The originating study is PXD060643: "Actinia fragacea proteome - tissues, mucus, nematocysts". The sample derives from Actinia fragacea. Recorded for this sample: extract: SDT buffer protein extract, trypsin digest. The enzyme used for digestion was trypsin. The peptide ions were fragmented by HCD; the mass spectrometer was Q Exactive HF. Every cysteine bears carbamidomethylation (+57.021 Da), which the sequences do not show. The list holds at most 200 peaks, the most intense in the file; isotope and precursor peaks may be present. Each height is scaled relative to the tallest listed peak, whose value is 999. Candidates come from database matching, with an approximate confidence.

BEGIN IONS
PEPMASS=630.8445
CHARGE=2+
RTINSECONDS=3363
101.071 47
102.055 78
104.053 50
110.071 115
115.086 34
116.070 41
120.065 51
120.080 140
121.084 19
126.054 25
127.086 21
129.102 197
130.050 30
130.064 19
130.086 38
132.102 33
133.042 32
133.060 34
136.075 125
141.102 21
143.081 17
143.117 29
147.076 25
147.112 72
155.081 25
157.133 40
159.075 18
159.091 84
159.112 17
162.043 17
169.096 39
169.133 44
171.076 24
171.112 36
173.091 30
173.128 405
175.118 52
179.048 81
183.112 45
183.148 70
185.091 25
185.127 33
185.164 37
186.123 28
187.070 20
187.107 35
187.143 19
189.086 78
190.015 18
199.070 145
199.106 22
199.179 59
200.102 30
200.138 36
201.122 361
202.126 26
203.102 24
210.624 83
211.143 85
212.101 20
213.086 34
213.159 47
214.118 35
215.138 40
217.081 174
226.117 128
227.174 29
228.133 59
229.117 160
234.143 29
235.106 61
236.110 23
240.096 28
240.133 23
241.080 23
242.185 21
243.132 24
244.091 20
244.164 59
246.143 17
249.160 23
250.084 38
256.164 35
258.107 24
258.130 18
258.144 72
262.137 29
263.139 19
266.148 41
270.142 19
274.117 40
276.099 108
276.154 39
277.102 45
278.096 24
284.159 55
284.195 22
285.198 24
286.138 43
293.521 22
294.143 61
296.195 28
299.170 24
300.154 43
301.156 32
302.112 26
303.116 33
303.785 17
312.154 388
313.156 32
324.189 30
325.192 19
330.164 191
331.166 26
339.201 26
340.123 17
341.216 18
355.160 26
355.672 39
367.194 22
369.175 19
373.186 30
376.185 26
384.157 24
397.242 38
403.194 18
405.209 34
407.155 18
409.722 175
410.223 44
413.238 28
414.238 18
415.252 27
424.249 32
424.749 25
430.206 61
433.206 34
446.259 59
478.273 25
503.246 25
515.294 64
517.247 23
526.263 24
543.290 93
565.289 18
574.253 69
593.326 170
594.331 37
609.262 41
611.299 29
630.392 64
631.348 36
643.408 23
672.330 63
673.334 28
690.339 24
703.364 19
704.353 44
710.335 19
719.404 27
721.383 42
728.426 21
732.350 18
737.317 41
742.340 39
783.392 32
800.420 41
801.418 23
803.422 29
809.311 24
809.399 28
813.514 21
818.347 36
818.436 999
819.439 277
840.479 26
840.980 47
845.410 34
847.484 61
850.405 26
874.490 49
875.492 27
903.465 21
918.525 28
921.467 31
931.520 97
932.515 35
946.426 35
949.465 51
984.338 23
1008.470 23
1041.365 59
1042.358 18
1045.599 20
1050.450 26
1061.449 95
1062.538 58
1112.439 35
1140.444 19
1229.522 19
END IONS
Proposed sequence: ESIIPQFGIEK
Estimated probability: 0.99
Mods: none; Molecular formula: C58H93N13O18; Calculated mass: 1259.6762 Da; Precursor error: -1.4 ppm; Matched intensity: 39%; Bond coverage: 8 of 10; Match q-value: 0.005; Order not fixed by the main ion series: E1-S2, G8-I9
Explained peaks:
147.11	y_1
276.15	y_2
446.26	y_4
593.33	y_5
721.38	y_6
818.44	y_7
409.72	y_7^2
931.52	y_8
217.08	b_2
330.16	b_3
129.10	y_1-H2O
130.09	y_1-NH3
258.14	y_2-H2O
704.35	y_6-NH3
800.42	y_7-H2O
199.07	b_2-H2O
312.15	b_3-H2O
102.06	a_1
189.09	a_2
300.15	int GIE
339.20	int IPQ
373.19	int PQF
430.21	int PQFG
543.29	int PQFGI
672.33	int PQFGIE
101.07	imm Q
120.08	imm F
121.08	imm F iso1
313.16	b_3-H2O iso1
331.17	b_3 iso1
410.22	y_7^2 iso1
594.33	y_5 iso1
673.33	int PQFGIE iso1
801.42	y_7-H2O iso1
819.44	y_7 iso1
932.52	y_8 iso1